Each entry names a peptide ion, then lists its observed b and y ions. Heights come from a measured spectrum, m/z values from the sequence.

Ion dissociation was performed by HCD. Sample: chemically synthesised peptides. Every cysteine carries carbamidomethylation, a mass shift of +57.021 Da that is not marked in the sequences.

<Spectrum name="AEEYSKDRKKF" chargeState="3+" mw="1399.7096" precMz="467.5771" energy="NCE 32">
<mz_array>166.086 201.087 294.181 330.130 411.253 422.276 454.769 536.301 578.377 600.822 665.344 693.404 821.499 908.531 1071.595</mz_array>
<intensity_array>17 57 23 6 10 6 47 59 19 100 54 24 15 40 7</intensity_array>
<annotation>"y1" "b2" "y2" "b3" "y6++" "y3" "y7++" "y8++" "y4" "y9++" "y10++" "y5" "y6" "y7" "y8"</annotation>
</Spectrum>

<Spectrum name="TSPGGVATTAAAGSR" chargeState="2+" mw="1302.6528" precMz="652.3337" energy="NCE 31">
<mz_array>175.119 189.087 286.140 319.172 343.161 390.210 461.247 532.284 558.294 570.288 601.810 633.331 734.379 805.416 904.485 961.506 1018.528 1115.580</mz_array>
<intensity_array>4 10 1 2 2 3 4 6 100 1 4 12 21 41 5 8 11 7</intensity_array>
<annotation>"y1" "b2" "b3" "y3" "b4" "y4" "y5" "y6" "y13++" "b7" "y14++" "y7" "y8" "y9" "y10" "y11" "y12" "y13"</annotation>
</Spectrum>

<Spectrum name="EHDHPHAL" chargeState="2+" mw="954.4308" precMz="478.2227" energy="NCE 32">
<mz_array>132.102 203.139 267.109 340.198 377.157 437.251 519.195</mz_array>
<intensity_array>38 44 77 71 78 100 44</intensity_array>
<annotation>"y1" "y2" "b2" "y3" "b6++" "y4" "b4"</annotation>
</Spectrum>

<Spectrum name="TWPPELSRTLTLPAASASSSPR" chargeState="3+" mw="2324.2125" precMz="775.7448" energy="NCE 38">
<mz_array>175.119 272.172 288.134 446.236 465.736 533.268 604.305 691.337 762.374 801.434 833.411 857.976 922.497 930.464 971.024 1019.550</mz_array>
<intensity_array>45 11 35 11 19 27 19 41 49 10 37 21 13 73 100 69</intensity_array>
<annotation>"y1" "y2" "b2" "y4" "y10++" "y5" "y6" "y7" "y8" "y16++" "y9" "y17++" "y18++" "y10" "y19++" "y20++"</annotation>
</Spectrum>

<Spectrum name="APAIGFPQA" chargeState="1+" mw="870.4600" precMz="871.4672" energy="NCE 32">
<mz_array>169.097 218.114 240.134 315.166 353.218 410.240 462.235 557.308</mz_array>
<intensity_array>21 8 22 100 7 11 13 26</intensity_array>
<annotation>"b2" "y2" "b3" "y3" "b4" "b5" "y4" "b6"</annotation>
</Spectrum>

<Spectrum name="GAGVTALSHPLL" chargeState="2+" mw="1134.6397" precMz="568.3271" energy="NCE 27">
<mz_array>129.066 132.102 186.087 245.186 285.156 342.239 386.203 426.253 446.238 457.241 475.787 479.298 502.780 504.298 566.330 570.325 657.357 679.414 750.451 794.416 851.499 950.567 1004.552 1007.588</mz_array>
<intensity_array>6 2 19 1 25 16 9 6 1 5 1 7 1 1 18 3 1 20 31 4 100 3 1 10</intensity_array>
<annotation>"b2" "y1" "b3" "y2" "b4" "y3" "b5" "y8++" "b10++" "b6" "y9++" "y4" "b11++" "y10++" "y5" "b7" "b8" "y6" "y7" "b9" "y8" "y9" "b11" "y10"</annotation>
</Spectrum>

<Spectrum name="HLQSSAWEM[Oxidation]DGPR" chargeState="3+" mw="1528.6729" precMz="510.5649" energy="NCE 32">
<mz_array>175.119 190.108 233.624 251.150 272.172 296.131 329.193 360.653 379.209 405.698 444.220 453.692 466.241 470.220 553.273 591.255 601.251 624.310 720.298 810.389 906.377 939.432 977.415</mz_array>
<intensity_array>8 2 1 39 11 6 100 1 15 6 45 8 15 2 19 68 1 81 69 26 20 8 2</intensity_array>
<annotation>"y1" "b3++" "b4++" "b2" "y2" "y5++" "y3" "y6++" "b3" "b7++" "y4" "y7++" "b4" "b8++" "b5" "y5" "b10++" "b6" "y6" "b7" "y7" "b8" "y8"</annotation>
</Spectrum>

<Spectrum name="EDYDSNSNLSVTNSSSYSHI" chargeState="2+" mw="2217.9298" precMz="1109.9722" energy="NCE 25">
<mz_array>245.077 269.161 356.193 519.256 523.167 606.288 610.199 693.320 780.352 811.274 894.395 925.317 995.443 1038.401 1094.511 1125.433 1181.543 1224.501 1294.627 1325.549 1408.670 1495.702 1609.745 1696.777</mz_array>
<intensity_array>7 10 9 5 7 10 5 18 21 6 28 6 88 20 32 4 100 4 27 4 13 22 14 11</intensity_array>
<annotation>"b2" "y2" "y3" "y4" "b4" "y5" "b5" "y6" "y7" "b7" "y8" "b8" "y9" "b9" "y10" "b10" "y11" "b11" "y12" "b12" "y13" "y14" "y15" "y16"</annotation>
</Spectrum>

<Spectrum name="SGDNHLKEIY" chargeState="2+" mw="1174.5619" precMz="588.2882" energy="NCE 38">
<mz_array>145.061 182.081 260.088 295.165 374.131 376.688 401.727 441.209 458.748 497.751 511.190 552.303 624.274 752.369 802.446 881.411 916.489 994.495</mz_array>
<intensity_array>35 81 23 21 7 9 2 52 1 6 100 10 90 28 3 33 1 4</intensity_array>
<annotation>"b2" "y1" "b3" "y2" "b4" "b7++" "y6++" "b8++" "y7++" "b9++" "b5" "y4" "b6" "b7" "y6" "b8" "y7" "b9"</annotation>
</Spectrum>

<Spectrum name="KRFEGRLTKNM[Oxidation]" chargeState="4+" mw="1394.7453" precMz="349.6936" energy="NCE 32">
<mz_array>166.053 280.096 285.203 309.672 330.194 371.190 372.893 387.722 408.191 418.226 423.224 482.748 494.788 558.835 561.314 618.336</mz_array>
<intensity_array>37 11 3 5 4 6 5 3 4 16 19 7 100 18 8 5</intensity_array>
<annotation>"y1" "y2" "b2" "b5++" "b8+++" "y9+++" "b9+++" "b6++" "y3" "y7++" "y10+++" "y8++" "b8++" "b9++" "b4" "b5"</annotation>
</Spectrum>

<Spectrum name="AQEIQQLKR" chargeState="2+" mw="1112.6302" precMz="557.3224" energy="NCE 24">
<mz_array>175.119 200.103 303.214 329.146 393.253 416.298 442.230 457.775 521.804 544.357 570.288 672.415 698.347 785.499 811.431 914.542 939.526</mz_array>
<intensity_array>29 75 17 55 8 12 17 45 28 28 6 67 7 50 11 100 4</intensity_array>
<annotation>"y1" "b2" "y2" "b3" "y6++" "y3" "b4" "y7++" "y8++" "y4" "b5" "y5" "b6" "y6" "b7" "y7" "b8"</annotation>
</Spectrum>

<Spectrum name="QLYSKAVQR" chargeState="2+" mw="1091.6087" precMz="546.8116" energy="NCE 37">
<mz_array>175.119 242.150 301.193 303.178 344.709 402.246 405.213 426.240 473.283 482.782 601.378 688.410 851.473 964.557</mz_array>
<intensity_array>35 14 6 10 9 15 5 14 58 4 30 75 100 8</intensity_array>
<annotation>"y1" "b2" "y5++" "y2" "y6++" "y3" "b3" "y7++" "y4" "y8++" "y5" "y6" "y7" "y8"</annotation>
</Spectrum>

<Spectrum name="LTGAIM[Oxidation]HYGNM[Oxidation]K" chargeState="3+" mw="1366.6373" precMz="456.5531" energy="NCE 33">
<mz_array>147.113 215.139 272.160 294.148 343.198 383.171 408.191 456.689 465.213 537.755 548.749 577.260 627.784 628.276 765.335 912.370 1025.454</mz_array>
<intensity_array>32 60 2 21 16 23 10 40 55 4 24 88 61 100 67 31 7</intensity_array>
<annotation>"y1" "b2" "b3" "y2" "b4" "y6++" "y3" "y7++" "y4" "b10++" "y9++" "y10++" "y11++" "y5" "y6" "y7" "y8"</annotation>
</Spectrum>

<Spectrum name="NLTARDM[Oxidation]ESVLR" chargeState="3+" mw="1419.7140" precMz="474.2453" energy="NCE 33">
<mz_array>175.119 228.134 288.203 329.182 387.271 400.219 511.258 546.777 597.301 653.843 750.381 865.408</mz_array>
<intensity_array>29 10 30 3 7 1 5 32 100 10 5 2</intensity_array>
<annotation>"y1" "b2" "y2" "b3" "y3" "b4" "y8++" "y9++" "y10++" "y11++" "y6" "y7"</annotation>
</Spectrum>